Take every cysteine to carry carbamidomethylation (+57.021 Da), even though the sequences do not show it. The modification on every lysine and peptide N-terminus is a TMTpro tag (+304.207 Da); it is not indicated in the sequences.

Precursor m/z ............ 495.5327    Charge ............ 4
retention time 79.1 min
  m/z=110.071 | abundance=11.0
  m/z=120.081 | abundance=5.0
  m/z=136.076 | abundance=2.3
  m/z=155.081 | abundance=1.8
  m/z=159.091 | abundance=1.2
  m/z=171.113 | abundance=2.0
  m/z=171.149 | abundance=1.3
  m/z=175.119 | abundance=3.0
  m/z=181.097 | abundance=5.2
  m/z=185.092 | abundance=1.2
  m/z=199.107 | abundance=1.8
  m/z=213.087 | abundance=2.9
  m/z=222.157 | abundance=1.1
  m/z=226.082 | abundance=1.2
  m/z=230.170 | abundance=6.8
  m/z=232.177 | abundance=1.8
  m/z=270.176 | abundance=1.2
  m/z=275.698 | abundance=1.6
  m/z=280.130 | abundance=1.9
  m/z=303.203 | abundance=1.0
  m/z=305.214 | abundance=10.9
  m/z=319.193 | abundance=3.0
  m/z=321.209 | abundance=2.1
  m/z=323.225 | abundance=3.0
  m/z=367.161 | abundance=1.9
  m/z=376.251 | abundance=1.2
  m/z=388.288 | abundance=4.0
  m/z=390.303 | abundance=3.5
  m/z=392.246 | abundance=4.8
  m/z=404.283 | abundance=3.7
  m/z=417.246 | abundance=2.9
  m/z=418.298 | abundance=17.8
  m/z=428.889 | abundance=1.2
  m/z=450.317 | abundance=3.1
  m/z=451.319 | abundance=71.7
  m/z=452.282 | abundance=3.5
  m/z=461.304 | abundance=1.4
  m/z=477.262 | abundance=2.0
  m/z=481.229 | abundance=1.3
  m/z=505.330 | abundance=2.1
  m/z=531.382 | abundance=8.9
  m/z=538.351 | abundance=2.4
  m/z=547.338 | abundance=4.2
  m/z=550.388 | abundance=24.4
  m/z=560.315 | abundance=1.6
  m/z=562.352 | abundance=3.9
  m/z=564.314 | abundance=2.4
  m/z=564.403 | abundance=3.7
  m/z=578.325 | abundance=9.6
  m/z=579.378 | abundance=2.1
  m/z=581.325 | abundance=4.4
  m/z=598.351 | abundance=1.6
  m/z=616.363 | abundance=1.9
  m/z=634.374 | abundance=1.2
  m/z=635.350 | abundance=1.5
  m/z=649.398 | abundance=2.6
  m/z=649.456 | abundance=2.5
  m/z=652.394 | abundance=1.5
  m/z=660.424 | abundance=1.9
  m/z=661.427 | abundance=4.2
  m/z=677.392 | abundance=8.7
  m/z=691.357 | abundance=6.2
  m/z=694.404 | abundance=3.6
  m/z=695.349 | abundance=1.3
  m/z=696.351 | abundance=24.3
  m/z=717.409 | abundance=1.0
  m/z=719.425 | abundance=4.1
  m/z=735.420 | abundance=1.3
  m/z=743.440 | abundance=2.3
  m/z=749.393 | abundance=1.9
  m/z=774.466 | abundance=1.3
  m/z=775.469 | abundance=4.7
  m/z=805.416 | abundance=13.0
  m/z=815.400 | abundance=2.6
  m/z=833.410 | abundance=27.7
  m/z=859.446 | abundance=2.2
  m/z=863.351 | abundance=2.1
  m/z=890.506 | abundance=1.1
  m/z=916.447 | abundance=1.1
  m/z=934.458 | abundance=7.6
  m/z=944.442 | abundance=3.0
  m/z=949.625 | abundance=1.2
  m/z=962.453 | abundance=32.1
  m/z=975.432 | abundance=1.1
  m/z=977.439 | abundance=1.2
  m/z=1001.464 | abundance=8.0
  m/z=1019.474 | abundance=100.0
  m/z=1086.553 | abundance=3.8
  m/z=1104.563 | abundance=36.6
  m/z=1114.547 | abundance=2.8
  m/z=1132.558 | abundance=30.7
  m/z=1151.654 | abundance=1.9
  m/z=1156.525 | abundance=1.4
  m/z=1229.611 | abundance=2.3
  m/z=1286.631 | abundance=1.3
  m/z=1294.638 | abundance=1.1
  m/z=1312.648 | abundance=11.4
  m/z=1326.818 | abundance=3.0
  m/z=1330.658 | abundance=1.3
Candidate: FEDHEGLPTVVK
Assignment confidence: secure
Close rivals: none found
Mods: only the fixed ones
Calculated mass: 1978.1021 Da
Precursor mass error: -0.2 ppm
Intensity explained: 69%
Cleavages seen: 11 of 11
From protein: Cysteine--tRNA ligase, cytoplasmic (Cars1, Q9ER72)
Protein positions: 712-723
Protein's organism: Mus musculus
Precursor neutral mass: 1978.102 Da
Stretches of unproven order: none
Annotation:
* 451.319 = y1
* 550.388 = y2
* 275.698 = y2^2+
* 649.456 = y3
* 452.282 = b1
* 581.325 = b2
* 696.351 = b3
* 833.410 = b4
* 962.453 = b5
* 1019.474 = b6
* 1132.558 = b7
* 1229.611 = b8
* 1330.658 = b9
* 815.400 = b4-18
* 944.442 = b5-18
* 1001.464 = b6-18
* 1114.547 = b7-18
* 1312.648 = b9-18
* 805.416 = a4
* 934.458 = a5
* 1104.563 = a7
* 171.113 = int. GL
* 181.097 = int. PT-18
* 199.107 = int. PT
* 110.071 = H immonium
* 120.081 = F immonium
* 305.214 = intact tag

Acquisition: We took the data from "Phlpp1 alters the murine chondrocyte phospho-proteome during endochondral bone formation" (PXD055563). The sample was prepared from Mus musculus. Recorded for this sample: material: chondrocytes; extract: total protein (unenriched); fraction: 01. Proteolytic enzyme: trypsin. The measurements were made on Orbitrap Fusion Lumos.